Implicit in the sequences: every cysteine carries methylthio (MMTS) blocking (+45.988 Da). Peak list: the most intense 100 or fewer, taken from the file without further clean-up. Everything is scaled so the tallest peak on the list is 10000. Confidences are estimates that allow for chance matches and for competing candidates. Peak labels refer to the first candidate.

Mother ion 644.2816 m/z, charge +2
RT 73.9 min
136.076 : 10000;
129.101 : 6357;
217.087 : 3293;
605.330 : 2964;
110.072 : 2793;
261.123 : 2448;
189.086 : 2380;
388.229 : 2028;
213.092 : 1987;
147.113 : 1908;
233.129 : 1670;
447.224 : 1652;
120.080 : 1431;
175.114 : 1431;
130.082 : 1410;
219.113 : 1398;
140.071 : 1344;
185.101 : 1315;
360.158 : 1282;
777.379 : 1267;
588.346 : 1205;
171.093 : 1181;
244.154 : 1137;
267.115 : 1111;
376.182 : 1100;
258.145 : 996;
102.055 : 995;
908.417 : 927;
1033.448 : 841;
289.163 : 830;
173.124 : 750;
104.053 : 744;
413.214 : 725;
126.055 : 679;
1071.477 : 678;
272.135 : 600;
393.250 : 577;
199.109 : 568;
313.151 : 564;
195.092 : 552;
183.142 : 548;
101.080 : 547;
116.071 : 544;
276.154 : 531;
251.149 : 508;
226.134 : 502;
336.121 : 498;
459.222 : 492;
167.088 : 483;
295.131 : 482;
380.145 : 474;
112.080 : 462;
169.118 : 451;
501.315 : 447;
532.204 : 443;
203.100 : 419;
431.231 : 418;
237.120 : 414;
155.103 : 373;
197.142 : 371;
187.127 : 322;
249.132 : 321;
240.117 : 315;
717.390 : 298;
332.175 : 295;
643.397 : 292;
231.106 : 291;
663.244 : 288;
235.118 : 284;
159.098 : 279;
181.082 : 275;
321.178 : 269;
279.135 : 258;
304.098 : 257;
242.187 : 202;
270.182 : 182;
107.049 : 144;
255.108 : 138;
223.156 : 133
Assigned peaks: 147.113 [y1+ +K] | 393.250 [y3+ +FV] | 605.330 [y5+ +PD] | 777.379 [y7+ +GD] | 908.417 [y8+ +M] | 1071.477 [y9+ +Y] | 380.145 [b3+ +SEY] | 129.101 [y1-H2O+] | 189.086 [a2+] | 304.098 [int MGD] | 360.158 [int PDF] | 459.222 [int PDFV] | 102.055 [imm. E] | 104.053 [imm. M] | 120.080 [imm. F] | 136.076 [imm. Y]
Peptide call: SEYMGDPDFVK (very strong)
Molecular formula: C57H82N12O20S | Calculated monoisotopic mass: 1286.5489 Da | Error: -0.2 ppm | Backbone bonds with an ion: 6 of 10 | Measured neutral mass: 1286.549 Da

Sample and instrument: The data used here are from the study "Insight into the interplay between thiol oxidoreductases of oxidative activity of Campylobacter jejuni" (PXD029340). The sample was taken from Campylobacter jejuni subsp. jejuni 81116. Sample details: strain: 81116; genome: CP000814; material: cells; extract: periplasmic proteins (osmotic shock, TCA precipitation); medium: BHI with 5% fetal bovine serum; time: 16-18 h; setting: microaerobic, 37 °C. The digestion used trypsin. The instrument in this experiment was Q Exactive.